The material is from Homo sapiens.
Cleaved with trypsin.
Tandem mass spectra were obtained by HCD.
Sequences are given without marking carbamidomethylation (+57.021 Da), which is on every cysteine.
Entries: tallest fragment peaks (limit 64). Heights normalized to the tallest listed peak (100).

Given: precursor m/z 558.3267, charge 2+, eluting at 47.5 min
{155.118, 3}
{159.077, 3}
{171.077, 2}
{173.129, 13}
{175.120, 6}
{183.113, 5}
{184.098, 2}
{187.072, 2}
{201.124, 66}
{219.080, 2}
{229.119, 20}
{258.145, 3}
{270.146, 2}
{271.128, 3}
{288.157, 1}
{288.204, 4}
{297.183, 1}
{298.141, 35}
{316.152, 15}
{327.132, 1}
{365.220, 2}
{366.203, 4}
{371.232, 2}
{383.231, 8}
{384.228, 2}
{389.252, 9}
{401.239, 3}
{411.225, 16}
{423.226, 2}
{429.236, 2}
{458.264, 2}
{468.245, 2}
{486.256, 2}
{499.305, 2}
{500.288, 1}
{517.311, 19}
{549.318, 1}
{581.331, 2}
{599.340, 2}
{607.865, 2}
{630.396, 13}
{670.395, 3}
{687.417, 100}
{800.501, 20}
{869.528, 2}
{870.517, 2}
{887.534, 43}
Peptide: N[Deamidated]LSLGLQTLR
Posterior probability: 0.99
PTMs: deamidation on N1
Molecular formula: C48H86N14O16
Monoisotopic mass: 1114.6346 Da
Precursor mass error: +3.8 ppm
Explained intensity: 87%
Cleavages seen: 8 of 9
From protein: Nuclear receptor-interacting protein 3 (NRIP3, Q9NQ35)
Taxon: Homo sapiens
Observed mass: 1114.639 Da
Order not shown by the fragments: N1-L2
Explained peaks:
{155.118, 3} "unknown"
{159.077, 3} "unknown"
{171.077, 2} "unknown"
{173.129, 13} "unknown"
{175.120, 6} "y1"
{183.113, 5} "unknown"
{184.098, 2} "unknown"
{187.072, 2} "unknown"
{201.124, 66} "a2"
{219.080, 2} "unknown"
{229.119, 20} "b2"
{258.145, 3} "internal-SLG"
{270.146, 2} "unknown"
{271.128, 3} "unknown"
{288.157, 1} "a3"
{288.204, 4} "y2"
{297.183, 1} "unknown"
{298.141, 35} "b3-H2O"
{316.152, 15} "b3"
{327.132, 1} "unknown"
{365.220, 2} "unknown"
{366.203, 4} "unknown"
{371.232, 2} "internal-LSLG"
{383.231, 8} "unknown"
{384.228, 2} "unknown"
{389.252, 9} "y3"
{401.239, 3} "a4"
{411.225, 16} "b4-H2O"
{423.226, 2} "unknown"
{429.236, 2} "b4"
{458.264, 2} "a5"
{468.245, 2} "b5-H2O"
{486.256, 2} "b5"
{499.305, 2} "y4-H2O"
{500.288, 1} "y4-NH3"
{517.311, 19} "y4"
{549.318, 1} "precursor-H2O 2+"
{581.331, 2} "b6-H2O"
{599.340, 2} "b6"
{607.865, 2} "unknown"
{630.396, 13} "y5"
{670.395, 3} "y6-NH3"
{687.417, 100} "y6"
{800.501, 20} "y7"
{869.528, 2} "y8-H2O"
{870.517, 2} "unknown"
{887.534, 43} "y8"